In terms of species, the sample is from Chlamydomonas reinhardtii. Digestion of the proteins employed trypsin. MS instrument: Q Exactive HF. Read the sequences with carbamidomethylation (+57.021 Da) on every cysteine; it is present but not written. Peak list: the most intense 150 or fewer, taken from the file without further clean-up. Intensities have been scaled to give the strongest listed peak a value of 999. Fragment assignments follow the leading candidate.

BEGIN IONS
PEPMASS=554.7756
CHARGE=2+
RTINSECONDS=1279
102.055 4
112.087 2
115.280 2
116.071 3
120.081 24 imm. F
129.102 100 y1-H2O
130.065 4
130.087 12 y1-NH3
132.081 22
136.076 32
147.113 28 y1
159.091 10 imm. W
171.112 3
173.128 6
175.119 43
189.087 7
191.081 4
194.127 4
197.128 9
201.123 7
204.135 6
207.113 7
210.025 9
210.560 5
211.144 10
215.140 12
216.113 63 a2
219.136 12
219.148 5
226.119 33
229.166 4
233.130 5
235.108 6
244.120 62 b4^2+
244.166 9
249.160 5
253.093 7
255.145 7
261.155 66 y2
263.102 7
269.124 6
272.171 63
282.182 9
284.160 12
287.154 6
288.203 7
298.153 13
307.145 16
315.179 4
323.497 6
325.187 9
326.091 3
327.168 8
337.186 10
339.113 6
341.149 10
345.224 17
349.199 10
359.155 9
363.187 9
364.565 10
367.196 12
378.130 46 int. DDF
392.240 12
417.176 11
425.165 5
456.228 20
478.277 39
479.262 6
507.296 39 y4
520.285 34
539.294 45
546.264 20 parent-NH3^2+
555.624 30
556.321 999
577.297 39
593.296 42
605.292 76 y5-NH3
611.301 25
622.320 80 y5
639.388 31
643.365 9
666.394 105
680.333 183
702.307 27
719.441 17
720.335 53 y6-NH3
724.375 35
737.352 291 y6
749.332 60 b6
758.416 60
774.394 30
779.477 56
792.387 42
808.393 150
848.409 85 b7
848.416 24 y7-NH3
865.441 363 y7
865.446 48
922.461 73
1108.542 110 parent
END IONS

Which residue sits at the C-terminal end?
Lysine (K).

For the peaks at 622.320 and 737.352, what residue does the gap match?
For a gap of 115.032, the match is aspartate (D), with residue mass 115.027.

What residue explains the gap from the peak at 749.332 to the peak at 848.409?
gap=99.077; residue=valine (V); residue mass=99.068

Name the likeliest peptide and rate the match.
GWKDDFVNK
Chance of being right: 0.99
Competing matches: none close